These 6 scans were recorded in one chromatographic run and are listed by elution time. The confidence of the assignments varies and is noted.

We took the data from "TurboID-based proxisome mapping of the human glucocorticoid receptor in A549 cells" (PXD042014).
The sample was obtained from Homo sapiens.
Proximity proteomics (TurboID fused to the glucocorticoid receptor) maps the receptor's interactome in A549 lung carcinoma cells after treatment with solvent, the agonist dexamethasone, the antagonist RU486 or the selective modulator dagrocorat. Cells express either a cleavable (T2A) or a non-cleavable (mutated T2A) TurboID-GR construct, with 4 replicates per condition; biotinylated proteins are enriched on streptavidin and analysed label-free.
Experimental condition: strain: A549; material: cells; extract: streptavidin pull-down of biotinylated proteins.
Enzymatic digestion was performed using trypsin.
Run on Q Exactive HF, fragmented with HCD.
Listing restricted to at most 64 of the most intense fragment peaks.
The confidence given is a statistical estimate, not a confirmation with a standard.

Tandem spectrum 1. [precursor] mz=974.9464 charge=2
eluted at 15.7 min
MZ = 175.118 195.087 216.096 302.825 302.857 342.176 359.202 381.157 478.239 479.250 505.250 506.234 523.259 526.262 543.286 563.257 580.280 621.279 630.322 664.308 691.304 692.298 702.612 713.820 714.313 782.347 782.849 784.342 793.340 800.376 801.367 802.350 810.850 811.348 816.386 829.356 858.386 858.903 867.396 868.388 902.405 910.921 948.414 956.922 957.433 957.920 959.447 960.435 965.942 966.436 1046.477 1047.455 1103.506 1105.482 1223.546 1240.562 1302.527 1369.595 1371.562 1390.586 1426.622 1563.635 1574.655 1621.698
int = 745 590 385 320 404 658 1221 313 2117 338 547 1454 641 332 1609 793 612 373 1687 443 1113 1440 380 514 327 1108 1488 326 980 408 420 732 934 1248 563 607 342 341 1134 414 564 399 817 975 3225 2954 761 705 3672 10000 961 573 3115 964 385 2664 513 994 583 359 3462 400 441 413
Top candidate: QSLGHGQ[+0.9840]HGSGSGQSPSPSR [near certain, 99%]
Protein: Hornerin (HRNR, Q86YZ3); Observed mass: 1947.878 Da
Peak annotations:
175.118,y1 +R
359.202,y3 +PS
543.286,y5 +PS
630.322,y6 +S
959.447,y10
1046.477,y11 +S
1103.506,y12 +G
1240.562,y13 +H
1369.595,y14 +Q[+0.9840]
1426.622,y15 +G
713.820,y15++
782.347,y16++ +H
810.850,y17++ +G
867.396,y18++ +L
910.921,y19++ +S
216.096,b2 +QS
523.259,b5 +LGH
580.280,b6 +G
1047.455,b11
342.176,y3-NH3
526.262,y5-NH3
1223.546,y13-NH3
802.350,y17-NH3++
858.386,y18-H2O++
902.405,y19-NH3++
505.250,b5-H2O
506.234,b5-NH3
563.257,b6-NH3
691.304,b7-H2O
692.298,b7-NH3
829.356,b8-NH3
1302.527,b14-NH3
965.942,precursor-H2O++
966.436,precursor-NH3++
195.087,GH internal
782.849,y16++ isotope
811.348,y17++ isotope

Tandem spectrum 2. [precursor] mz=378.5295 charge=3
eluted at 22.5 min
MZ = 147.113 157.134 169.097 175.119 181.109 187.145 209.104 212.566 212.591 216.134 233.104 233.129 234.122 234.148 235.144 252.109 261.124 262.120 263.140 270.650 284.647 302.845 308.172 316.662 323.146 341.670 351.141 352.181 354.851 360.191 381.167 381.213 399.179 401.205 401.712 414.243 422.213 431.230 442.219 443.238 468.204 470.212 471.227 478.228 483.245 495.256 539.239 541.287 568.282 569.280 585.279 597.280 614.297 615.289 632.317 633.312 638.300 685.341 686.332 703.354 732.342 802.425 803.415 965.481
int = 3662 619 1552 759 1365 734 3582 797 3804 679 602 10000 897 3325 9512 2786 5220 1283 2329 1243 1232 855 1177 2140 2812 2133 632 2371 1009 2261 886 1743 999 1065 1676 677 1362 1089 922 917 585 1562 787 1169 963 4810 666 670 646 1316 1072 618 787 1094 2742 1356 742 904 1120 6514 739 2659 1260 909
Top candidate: APYVAHNFSK [near certain, 99%]
Protein: Pyruvate carboxylase, mitochondrial (PC, P11498); Observed mass: 1132.567 Da
Peak annotations:
147.113,y1 +K
234.148,y2 +S
381.213,y3 +F
495.256,y4 +N
632.317,y5 +H
316.662,y5++
703.354,y6 +A
352.181,y6++
802.425,y7 +V
401.712,y7++
965.481,y8 +Y
483.245,y8++
354.851,y9+++ +P
169.097,b2 +AP
431.230,b4 +YV
216.134,y2-H2O
478.228,y4-NH3
615.289,y5-NH3
685.341,y6-H2O
686.332,y6-NH3
308.172,VAH internal
323.146,AHN internal
360.191,PYV internal
399.179,HNF internal
422.213,VAHN internal
470.212,AHNF internal

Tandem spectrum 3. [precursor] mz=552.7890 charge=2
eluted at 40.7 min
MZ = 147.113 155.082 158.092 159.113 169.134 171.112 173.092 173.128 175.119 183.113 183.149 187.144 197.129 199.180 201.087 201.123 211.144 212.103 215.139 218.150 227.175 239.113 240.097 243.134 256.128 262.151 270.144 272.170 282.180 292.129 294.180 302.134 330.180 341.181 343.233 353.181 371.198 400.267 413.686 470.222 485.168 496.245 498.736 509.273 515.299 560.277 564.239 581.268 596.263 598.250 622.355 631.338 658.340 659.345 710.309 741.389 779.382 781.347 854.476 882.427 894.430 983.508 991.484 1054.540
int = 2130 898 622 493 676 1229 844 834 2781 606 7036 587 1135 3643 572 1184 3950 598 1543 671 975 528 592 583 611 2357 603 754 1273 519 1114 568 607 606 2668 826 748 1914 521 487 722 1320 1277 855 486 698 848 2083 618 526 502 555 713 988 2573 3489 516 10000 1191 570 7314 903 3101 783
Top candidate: IPLAEW[+3.9949]ESR [very likely, 90%]
Protein: Cytochrome b-c1 complex subunit 1, mitochondrial (UQCRC1, P31930); Observed mass: 1103.563 Da
Peak annotations:
175.119,y1 +R
262.151,y2 +S
581.268,y4 +W[+3.9949]E
710.309,y5 +E
781.347,y6 +A
894.430,y7 +L
991.484,y8 +P
496.245,y8++
211.144,b2 +IP
158.092,y1-NH3
564.239,y4-NH3
183.149,a2
173.092,AE-CO internal
201.087,AE internal
282.180,PLA internal

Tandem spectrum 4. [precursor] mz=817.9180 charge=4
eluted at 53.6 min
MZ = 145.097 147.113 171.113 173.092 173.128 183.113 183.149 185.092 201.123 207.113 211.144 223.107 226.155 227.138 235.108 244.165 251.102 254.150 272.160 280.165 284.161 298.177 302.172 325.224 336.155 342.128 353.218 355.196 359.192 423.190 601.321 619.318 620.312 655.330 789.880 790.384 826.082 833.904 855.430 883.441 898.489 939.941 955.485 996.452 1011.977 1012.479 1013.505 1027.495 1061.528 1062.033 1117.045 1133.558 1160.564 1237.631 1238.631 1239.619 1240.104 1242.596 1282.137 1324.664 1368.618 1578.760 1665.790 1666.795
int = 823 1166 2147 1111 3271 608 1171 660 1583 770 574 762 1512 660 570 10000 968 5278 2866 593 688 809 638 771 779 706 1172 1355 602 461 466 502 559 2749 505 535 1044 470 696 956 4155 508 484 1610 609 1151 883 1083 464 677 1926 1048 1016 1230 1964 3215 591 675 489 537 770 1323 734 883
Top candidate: GITVTAYSPLGSPDRPW[+31.9898]AKPEDPSLLEDPK [long shot, 35%]; alternatively another sequence or form [likely, 65%]
Observed mass: 3267.643 Da
Peak annotations:
147.113,y1 +K
244.165,y2 +P
359.192,y3 +D
601.321,y5 +LE
898.489,y8 +PSL
1013.505,y9 +D
1239.619,y11 +PE
620.312,y11++
955.485,y16++
1061.528,y18++ +PD
1133.558,y20++ +GS
1238.631,y22++ +PL
826.082,y22+++
1282.137,y23++ +S
171.113,b2 +GI
272.160,b3 +T
226.155,y2-H2O
227.138,y2-NH3
254.150,b3-H2O
353.218,b4-H2O
145.097,TA-CO internal
173.092,TA internal
173.128,TV-CO internal
183.113,TV-H2O internal
183.149,PL-CO internal
185.092,SP internal
201.123,TV internal
207.113,AY-CO internal
211.144,PL internal
223.107,YS-CO internal
235.108,AY internal
251.102,YS internal
280.165,SPL-H2O internal
284.161,TVT-H2O internal
298.177,SPL internal
302.172,TVT internal
336.155,TAY internal
342.128,PED internal
355.196,KPE internal
423.190,TAYS internal
655.330,PSLLED internal
1062.033,y18++ isotope

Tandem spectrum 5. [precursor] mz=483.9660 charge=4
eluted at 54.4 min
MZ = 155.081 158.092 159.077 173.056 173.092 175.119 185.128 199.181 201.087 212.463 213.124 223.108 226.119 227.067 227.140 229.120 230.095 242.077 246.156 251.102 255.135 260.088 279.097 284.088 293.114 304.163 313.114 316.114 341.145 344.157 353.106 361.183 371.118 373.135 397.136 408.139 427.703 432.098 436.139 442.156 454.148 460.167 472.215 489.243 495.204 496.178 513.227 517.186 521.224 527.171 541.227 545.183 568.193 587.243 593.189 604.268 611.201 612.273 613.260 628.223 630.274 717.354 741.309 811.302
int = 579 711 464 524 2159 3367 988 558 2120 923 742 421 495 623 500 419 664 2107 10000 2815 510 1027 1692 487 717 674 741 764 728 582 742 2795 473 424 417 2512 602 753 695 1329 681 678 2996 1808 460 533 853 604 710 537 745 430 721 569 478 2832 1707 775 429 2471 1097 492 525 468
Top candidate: AEDGSVIDYELIDQDAR and an aluminium ion in place of three protons (+23.958 Da), position not fixed by the fragments [very likely, 90%]
Protein: Annexin A2 (ANXA2, P07355); Observed mass: 1931.835 Da
Peak annotations:
175.119,y1 +R
246.156,y2 +A
361.183,y3 +D
489.243,y4 +Q
628.223,y5 +D[+23.9581]
741.309,y6 +I
427.703,y7++ +L
201.087,b2 +AE
316.114,b3 +D
373.135,b4 +G
460.167,b5 +S
158.092,y1-NH3
344.157,y3-NH3
472.215,y4-NH3
611.201,y5-NH3
442.156,b5-H2O
541.227,b6-H2O
173.092,a2
173.056,DG internal
229.120,ID internal
242.077,DGS-H2O internal
251.102,DY-CO internal
260.088,DGS internal
279.097,DY internal
293.114,YE internal
408.139,DYE internal
495.204,ELID[+23.9581] internal
521.224,IDYE internal

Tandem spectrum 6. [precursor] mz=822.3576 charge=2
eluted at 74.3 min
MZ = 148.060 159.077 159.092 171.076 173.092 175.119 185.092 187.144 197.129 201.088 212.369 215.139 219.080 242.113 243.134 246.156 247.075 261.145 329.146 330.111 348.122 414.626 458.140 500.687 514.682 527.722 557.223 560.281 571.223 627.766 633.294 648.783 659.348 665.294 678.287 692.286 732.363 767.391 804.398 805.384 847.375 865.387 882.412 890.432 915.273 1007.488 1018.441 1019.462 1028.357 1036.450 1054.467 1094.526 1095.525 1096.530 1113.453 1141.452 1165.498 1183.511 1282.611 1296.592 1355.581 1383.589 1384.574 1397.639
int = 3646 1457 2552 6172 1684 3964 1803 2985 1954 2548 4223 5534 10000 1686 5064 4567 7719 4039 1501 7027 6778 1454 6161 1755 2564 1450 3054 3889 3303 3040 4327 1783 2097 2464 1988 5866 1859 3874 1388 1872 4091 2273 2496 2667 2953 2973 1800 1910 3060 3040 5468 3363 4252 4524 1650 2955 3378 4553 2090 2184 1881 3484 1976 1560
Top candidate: DMTLEGDDLILEIE + a calcium ion in place of two protons (+37.947 Da) (site open) [very likely, 90%]
Protein: Pyruvate carboxylase, mitochondrial (PC, P11498); Observed mass: 1642.701 Da
Peak annotations:
148.060,y1 +E
261.145,y2 +I
882.412,y7
1054.467,y9 +GD
1183.511,y10 +E
1296.592,y11 +L
1397.639,y12 +T
247.075,b2 +DM
348.122,b3 +T
915.273,b8
1028.357,b9 +L
1141.452,b10 +I
1383.589,b12 +LE
243.134,y2-H2O
1036.450,y9-H2O
1165.498,y10-H2O
330.111,b3-H2O
219.080,a2
1113.453,a10
1355.581,a12